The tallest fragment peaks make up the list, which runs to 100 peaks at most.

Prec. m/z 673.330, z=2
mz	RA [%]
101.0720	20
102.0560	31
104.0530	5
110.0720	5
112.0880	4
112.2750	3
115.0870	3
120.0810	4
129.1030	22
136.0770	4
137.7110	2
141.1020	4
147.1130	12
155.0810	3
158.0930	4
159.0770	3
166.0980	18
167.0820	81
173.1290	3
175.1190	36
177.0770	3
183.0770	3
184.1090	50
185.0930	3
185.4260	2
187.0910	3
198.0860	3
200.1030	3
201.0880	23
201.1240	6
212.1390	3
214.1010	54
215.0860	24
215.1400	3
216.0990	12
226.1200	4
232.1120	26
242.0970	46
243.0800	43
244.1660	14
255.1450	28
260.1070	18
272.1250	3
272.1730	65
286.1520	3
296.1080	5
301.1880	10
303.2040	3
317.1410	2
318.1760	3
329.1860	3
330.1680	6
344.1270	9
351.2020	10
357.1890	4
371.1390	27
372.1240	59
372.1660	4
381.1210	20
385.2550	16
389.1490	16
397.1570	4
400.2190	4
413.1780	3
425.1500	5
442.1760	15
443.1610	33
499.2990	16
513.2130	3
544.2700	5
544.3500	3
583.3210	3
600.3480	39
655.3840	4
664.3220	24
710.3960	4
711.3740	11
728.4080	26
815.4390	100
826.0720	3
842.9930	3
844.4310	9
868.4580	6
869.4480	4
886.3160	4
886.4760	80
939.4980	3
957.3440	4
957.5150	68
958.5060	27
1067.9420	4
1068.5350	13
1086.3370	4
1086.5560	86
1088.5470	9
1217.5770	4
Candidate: QMEAASQTNLPR (very strong)
Chemical formula: C54H92N18O20S; Bond coverage: 10 of 11; Precursor neutral mass: 1344.645 Da; Order taken from the database: Q1-M2
Peaks accounted for: 101.0720: a1+ | 102.0560: imm. E | 104.0530: imm. M | 112.0880: imm. R-NH3 | 158.0930: y1-NH3+ | 159.0770: internal-AS | 175.1190: y1+ | 183.0770: internal-EA-H2O | 198.0860: internal-SQ-H2O | 201.0880: internal-EA | 216.0990: internal-SQ | 232.1120: a2+ | 242.0970: b2-H2O+ | 243.0800: b2-NH3+ | 255.1450: y2-NH3+ | 260.1070: b2+ | 272.1250: internal-EAA | 272.1730: y2+ | 371.1390: b3-H2O+ | 372.1240: b3-NH3+ | 385.2550: y3+ | 389.1490: b3+ | 442.1760: b4-H2O+ | 443.1610: b4-NH3+ | 499.2990: y4+ | 513.2130: b5-H2O+ | 583.3210: y5-NH3+ | 600.3480: y5+ | 664.3220: p-H2O++ | 710.3960: y6-H2O+ | 711.3740: y6-NH3+ | 728.4080: y6+ | 815.4390: y7+ | 868.4580: y8-H2O+ | 869.4480: y8-NH3+ | 886.4760: y8+ | 939.4980: y9-H2O+ | 957.5150: y9+ | 1068.5350: y10-H2O+ | 1086.5560: y10+

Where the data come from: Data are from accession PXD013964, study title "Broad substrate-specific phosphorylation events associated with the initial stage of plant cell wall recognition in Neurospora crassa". The sample was taken from Neurospora crassa. Sample details: strain: FGSC 2489; genotype: wild type; medium: Vogel's salts, pre-grown on 2% sucrose; treatment: cellobiose; dose: 0.5%; time: 2 minute. The peptides result from digestion with trypsin. Data were collected on Q Exactive.